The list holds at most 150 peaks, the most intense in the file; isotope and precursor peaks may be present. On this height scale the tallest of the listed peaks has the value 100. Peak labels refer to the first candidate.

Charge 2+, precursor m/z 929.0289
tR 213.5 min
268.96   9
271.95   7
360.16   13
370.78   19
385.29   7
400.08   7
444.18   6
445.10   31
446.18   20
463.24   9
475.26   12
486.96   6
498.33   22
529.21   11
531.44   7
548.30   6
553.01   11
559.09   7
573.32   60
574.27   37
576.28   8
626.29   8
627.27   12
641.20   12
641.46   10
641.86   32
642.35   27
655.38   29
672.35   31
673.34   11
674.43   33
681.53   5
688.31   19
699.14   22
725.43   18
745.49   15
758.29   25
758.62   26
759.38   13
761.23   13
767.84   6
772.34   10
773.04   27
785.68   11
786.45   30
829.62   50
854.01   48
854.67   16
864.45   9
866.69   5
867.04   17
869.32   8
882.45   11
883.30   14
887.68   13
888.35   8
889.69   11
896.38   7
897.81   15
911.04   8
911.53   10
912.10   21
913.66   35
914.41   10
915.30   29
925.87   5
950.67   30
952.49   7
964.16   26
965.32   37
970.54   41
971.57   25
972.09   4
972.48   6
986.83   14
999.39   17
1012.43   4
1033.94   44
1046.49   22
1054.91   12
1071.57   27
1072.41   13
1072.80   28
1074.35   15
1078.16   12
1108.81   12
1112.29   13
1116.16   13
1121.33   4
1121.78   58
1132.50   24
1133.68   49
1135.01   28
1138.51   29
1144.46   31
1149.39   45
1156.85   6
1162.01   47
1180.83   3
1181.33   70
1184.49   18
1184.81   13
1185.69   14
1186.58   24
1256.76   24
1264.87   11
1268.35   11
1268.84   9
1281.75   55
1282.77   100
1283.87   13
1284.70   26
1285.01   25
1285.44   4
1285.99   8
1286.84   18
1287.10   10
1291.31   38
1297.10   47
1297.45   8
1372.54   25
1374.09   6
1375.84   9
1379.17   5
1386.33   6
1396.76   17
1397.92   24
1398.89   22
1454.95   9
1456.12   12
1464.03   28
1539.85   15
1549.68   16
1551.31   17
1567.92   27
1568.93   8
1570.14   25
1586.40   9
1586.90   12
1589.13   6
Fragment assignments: 385.29 (y_3); 573.32 (y_5); 672.35 (y_6); 913.66 (y_8); 970.54 (y_9); 1071.57 (y_10); 1184.81 (y_11); 1281.75 (y_12); 641.86 (y_12++); 1396.76 (y_13); 576.28 (b_5); 673.34 (b_6); 786.45 (b_7); 1284.70 (b_12); 952.49 (y_9-H2O); 1567.92 (b_15-H2O); 548.30 (a_5); 655.38 (b_6-H2O or y_6-NH3); 971.57 (y_9 13C); 1072.41 (y_10 13C)
Proposed sequence: LSLFDPLTGQIVSTIPR
Estimated probability: 99%
Other candidates: n/a
Modifications: none; Chemical formula: C85H141N21O25; Calculated mass: 1856.0407 Da; Share of listed intensity explained: 19%; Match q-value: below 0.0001; Organism: Escherichia coli; Residues whose order the peaks leave open: L1-F4, Q10-I11, S13-T14, I15-R17

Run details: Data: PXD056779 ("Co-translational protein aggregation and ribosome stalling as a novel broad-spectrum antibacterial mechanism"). Sample origin: Escherichia coli. Protein cleavage by trypsin. Instrument: LTQ Orbitrap Elite. MS2 resolution: low (0.5 m/z tolerance).